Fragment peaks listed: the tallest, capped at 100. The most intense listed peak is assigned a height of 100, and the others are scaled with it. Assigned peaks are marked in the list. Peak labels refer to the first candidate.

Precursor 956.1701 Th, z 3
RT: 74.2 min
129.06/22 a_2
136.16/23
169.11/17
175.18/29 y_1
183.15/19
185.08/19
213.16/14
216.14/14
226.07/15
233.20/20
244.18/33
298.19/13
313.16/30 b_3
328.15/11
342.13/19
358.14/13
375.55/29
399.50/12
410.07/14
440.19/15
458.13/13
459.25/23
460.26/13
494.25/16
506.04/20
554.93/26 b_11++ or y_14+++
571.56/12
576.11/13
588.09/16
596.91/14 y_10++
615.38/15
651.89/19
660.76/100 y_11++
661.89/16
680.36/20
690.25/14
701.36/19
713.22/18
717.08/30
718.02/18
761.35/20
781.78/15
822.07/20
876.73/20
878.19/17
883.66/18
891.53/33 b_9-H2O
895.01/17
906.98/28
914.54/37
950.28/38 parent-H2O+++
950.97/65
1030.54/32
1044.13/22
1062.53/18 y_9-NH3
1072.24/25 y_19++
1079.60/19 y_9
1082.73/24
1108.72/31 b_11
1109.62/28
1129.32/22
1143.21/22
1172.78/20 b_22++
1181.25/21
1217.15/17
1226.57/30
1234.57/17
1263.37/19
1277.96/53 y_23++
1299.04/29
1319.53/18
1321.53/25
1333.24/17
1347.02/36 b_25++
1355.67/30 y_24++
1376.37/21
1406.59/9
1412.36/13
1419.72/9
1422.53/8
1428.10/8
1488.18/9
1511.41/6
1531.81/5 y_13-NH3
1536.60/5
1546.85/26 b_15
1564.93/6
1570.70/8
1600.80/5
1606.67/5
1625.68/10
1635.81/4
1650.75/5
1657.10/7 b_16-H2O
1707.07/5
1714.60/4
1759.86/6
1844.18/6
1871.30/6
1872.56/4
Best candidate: VGRPSNIGQAQPIIDQLAEEARSFNR [near certain]
Modifications: none; Precursor error: +1.4 ppm; Matched intensity: 29%; Neutral mass: 2865.488 Da; Stretches of unproven order: V1-G2, P4-I7, G8-Q11, P12-D15, A18-R22, S23-N25

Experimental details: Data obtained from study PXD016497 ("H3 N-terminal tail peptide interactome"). Sampled organism(s): Xenopus laevis. Recorded for this sample: material: egg extract; extract: biotinylated H3.3 N-terminal tail peptide pull-down, streptavidin beads. Proteolytic enzyme: trypsin. The fragmentation method was HCD, and the measurements were made on Orbitrap Fusion. Low-resolution MS/MS; allow 0.5 m/z on fragment masses.